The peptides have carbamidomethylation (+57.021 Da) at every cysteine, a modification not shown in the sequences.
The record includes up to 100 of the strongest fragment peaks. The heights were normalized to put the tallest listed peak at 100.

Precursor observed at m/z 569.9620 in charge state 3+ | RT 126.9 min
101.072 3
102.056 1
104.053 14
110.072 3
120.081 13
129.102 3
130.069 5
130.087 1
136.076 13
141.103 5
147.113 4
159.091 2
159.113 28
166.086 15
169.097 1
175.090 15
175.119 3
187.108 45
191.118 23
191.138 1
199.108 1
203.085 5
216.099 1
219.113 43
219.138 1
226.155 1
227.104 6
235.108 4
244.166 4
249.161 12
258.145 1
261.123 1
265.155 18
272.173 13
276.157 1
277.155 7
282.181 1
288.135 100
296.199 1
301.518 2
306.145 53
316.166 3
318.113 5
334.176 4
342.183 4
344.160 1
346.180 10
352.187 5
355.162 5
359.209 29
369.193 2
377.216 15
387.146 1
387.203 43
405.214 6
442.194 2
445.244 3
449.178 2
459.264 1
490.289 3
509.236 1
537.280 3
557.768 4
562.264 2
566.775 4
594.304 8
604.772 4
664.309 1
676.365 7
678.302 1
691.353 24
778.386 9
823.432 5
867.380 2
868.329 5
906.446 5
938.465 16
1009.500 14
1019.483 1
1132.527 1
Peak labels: 101.07 immonium Q, 102.06 immonium E, 120.08 immonium F, 136.08 immonium Y, 175.12 y1+, 249.16 a2+, 277.16 b2+, 346.18 y6++, 445.24 b4-H2O+, 537.28 y4+, 557.77 y10-H2O++, 566.78 y10++, 594.30 y5+, 691.35 y6+, 778.39 y7+, 906.45 y8+
Putative IDs:
1) LYVSLPEQSPGSQFR (near certain)
Mods: none; Calculated mass: 1706.8628 Da; Precursor mass error: +0.8 ppm; Explained intensity: 16%; Cleavages seen: 8 of 14; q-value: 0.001
Apparently also in the isolation window: MADFWLTEK, charge 2, m/z 570.77; its peaks: 147.11 y1+, 203.09 b2+, 276.16 y2+, 318.11 b3+, 490.29 y4+, 676.37 y5+, 823.43 y6+, 938.47 y7+, 1009.50 y8+

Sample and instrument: Sample conditions: organism: Gallus gallus; fraction: high-pH fraction 7. The digesting enzyme was trypsin. Precursors were fragmented using HCD; instrument: Q Exactive.